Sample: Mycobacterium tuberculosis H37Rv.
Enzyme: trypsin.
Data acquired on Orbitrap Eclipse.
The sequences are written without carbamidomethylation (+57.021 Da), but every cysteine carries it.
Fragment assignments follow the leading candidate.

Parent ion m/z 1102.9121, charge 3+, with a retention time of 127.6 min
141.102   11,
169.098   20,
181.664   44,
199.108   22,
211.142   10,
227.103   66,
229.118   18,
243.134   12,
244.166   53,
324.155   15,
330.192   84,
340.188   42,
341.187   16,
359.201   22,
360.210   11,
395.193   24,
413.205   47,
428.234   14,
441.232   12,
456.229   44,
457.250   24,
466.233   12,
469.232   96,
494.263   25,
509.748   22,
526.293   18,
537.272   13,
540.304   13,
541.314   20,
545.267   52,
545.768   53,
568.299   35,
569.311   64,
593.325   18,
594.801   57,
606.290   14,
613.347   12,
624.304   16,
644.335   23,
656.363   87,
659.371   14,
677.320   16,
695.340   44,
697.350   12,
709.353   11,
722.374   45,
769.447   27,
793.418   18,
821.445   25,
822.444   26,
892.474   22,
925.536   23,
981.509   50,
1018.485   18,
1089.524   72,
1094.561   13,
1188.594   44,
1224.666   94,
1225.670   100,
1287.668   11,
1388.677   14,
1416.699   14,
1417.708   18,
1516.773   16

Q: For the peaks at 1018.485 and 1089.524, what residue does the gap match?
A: The gap equals 71.039 and corresponds to alanine (A), which has a residue mass of 71.037.

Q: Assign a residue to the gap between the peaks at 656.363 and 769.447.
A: A residue mass of 113.084, that of leucine or isoleucine (L/I), matches the observed gap of 113.084.

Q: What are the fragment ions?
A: 244.166 y2; 656.363 y6; 769.447 y7; 925.536 y9; 1224.666 y12; 169.098 b2; 395.193 b4; 466.233 b5; 537.272 b6; 624.304 b7; 695.340 b8; 1018.485 b11; 1089.524 b12; 1188.594 b13; 1287.668 b14; 1416.699 b15; 341.187 y3-H2O; 441.232 y4-NH3; 606.290 b7-H2O; 677.320 b8-H2O; 141.102 a2; 324.155 int. PEP; 340.188 int. PEL; 413.205 int. PTVD; 456.229 int. PAMGV; 469.232 int. PELE; 494.263 int. PPEAV; 568.299 int. PELEV; 569.311 int. PAMGVL; 1225.670 y12+i; 1417.708 b15+i

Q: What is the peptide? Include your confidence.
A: APEPAASAPPEAVVEVPELEVPAMGVLPTVDPK
Reliability: 0.98

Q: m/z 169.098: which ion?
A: The annotation at m/z 169.098 is b2, which stands for the first 2 residues (AP), charge 1+.

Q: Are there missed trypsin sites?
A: No.